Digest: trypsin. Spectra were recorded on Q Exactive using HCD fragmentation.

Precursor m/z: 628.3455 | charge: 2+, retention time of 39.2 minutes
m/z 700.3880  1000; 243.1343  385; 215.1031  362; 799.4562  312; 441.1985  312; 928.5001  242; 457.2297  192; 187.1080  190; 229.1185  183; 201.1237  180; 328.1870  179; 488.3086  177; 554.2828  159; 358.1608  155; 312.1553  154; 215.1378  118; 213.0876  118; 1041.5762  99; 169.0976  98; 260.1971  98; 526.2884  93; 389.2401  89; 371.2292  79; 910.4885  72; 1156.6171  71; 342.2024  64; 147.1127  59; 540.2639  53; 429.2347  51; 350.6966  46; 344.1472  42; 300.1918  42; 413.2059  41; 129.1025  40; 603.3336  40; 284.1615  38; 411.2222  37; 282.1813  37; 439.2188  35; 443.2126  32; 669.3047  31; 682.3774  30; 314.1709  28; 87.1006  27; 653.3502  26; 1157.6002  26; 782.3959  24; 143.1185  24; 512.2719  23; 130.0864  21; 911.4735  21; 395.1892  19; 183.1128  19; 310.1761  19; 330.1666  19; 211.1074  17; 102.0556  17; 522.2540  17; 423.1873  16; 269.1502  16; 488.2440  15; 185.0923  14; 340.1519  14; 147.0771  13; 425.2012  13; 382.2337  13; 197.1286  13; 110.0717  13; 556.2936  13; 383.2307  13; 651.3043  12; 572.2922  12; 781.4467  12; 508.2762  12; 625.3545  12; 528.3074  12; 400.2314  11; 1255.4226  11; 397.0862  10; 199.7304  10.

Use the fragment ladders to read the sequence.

Since the precursor at m/z 628.3455 has charge 2+, its neutral mass is 1254.676 Da.

In the y series, reading runs from the C-terminus and begins at water plus a proton (19.018):
y1 147.1127: +128.0949 = K
y2 260.1971: +113.0844 = L/I
y(n) 603.3336: +343.1365 = a gap that this step does not resolve
y(n) 700.3880: +97.0544 = P
y(n) 799.4562: +99.0682 = V
y(n) 928.5001: +129.0439 = E
y(n) 1041.5762: +113.0761 = L/I
y(n) 1156.6171: +115.0409 = D
Last y -> MH+ (whole peptide): 99.07 = V

b fragments, read from the N-terminus, starting with one proton (1.007):
b2 215.1031: +214.0958 = possibly D + V (order not shown)
b3 328.1870: +113.0839 = L/I
b4 457.2297: +129.0427 = E
b5 556.2936: +99.0639 = V
b6 653.3502: +97.0566 = P
b7 782.3959: +129.0457 = E

Given the precursor mass, the b ion at 782.3959 and the y ion at 260.1971 break bonds that are 214.10 apart: possibly D + V (order not shown)

What the steps support is VDLEVPE{214.10}LK; they leave the rest open. Any L could be I.

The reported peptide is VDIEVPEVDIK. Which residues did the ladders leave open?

214.10 = VD (calculated 214.095)
Its calculated mass is 1254.671 Da, and the precursor gives 1254.676.

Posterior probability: 99%
Fragment matches: Imm-E at 102.0556 | y1-H2O at 129.1025 | y1-NH3 at 130.0864 | y1 at 147.1127 | a2 at 187.1080 | internal VP at 197.1286 | internal DI-CO at 201.1237 | b2 at 215.1031 | internal IE-CO at 215.1378 | internal DI at 229.1185 | internal IE at 243.1343 | y2 at 260.1971 | a3 at 300.1918 | b3-H2O at 310.1761 | b3 at 328.1870 | internal DIE-H2O at 340.1519 | internal IEV at 342.2024 | internal EVD at 344.1472 | y6(2+) at 350.6966 | internal DIE at 358.1608 | y7(2+) at 400.2314 | a4 at 429.2347 | b4-H2O at 439.2188 | internal PEVD at 441.1985 | b4 at 457.2297 | internal PEVDI at 554.2828 | b5 at 556.2936 | y5 at 603.3336 | a6 at 625.3545 | b6 at 653.3502 | y6-H2O at 682.3774 | y6 at 700.3880 | y7-H2O at 781.4467 | b7 at 782.3959 | y7 at 799.4562 | y8-H2O at 910.4885 | y8-NH3 at 911.4735 | y8 at 928.5001 | y9 at 1041.5762 | y10 at 1156.6171